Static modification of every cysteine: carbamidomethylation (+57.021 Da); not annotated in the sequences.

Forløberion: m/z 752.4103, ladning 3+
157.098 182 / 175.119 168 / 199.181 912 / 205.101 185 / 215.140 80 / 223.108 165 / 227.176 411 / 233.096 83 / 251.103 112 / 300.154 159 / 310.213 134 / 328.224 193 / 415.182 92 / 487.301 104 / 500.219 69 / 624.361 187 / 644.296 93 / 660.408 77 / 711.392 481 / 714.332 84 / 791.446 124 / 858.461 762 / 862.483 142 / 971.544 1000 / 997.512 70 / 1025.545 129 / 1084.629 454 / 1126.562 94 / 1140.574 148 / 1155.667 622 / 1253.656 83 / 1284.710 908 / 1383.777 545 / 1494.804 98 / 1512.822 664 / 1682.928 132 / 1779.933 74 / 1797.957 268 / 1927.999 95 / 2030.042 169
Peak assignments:
y(1)+ +R	175.119
y(4)+ +QLA	487.301
y(5)+ +H	624.361
y(6)+ +S	711.392
y(7)+ +F	858.461
y(8)+ +L	971.544
y(9)+ +I	1084.629
y(10)+ +A	1155.667
y(12)+ +VE	1383.777
y(13)+ +E	1512.822
y(15)+ +GI	1682.928
y(17)+ +MN	1927.999
b(2)+ +II	227.176
b(3)+ +T	328.224
y(13)-H2O+	1494.804
y(16)-NH3+	1779.933
b(3)-H2O+	310.213
a(2)+	199.181
int. TM-CO	205.101
int. IT	215.140
int. TM	233.096
int. GIE	300.154
ID: IITMNGIEVEAILFSHQLAR (confident)
PTMs: none; Theoretical neutral mass: 2254.2144 Da; Explained intensity: 71%; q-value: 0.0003; Organism: Streptomyces rimosus; Observed mass: 2254.209 Da

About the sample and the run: Sample: Streptomyces rimosus subsp. rimosus. The sample: material: cells. The protease used was trypsin. Instrument of acquisition: Q Exactive HF. These are deconvoluted peaks, so an ion of higher charge, the precursor included, can appear at its 1+ m/z.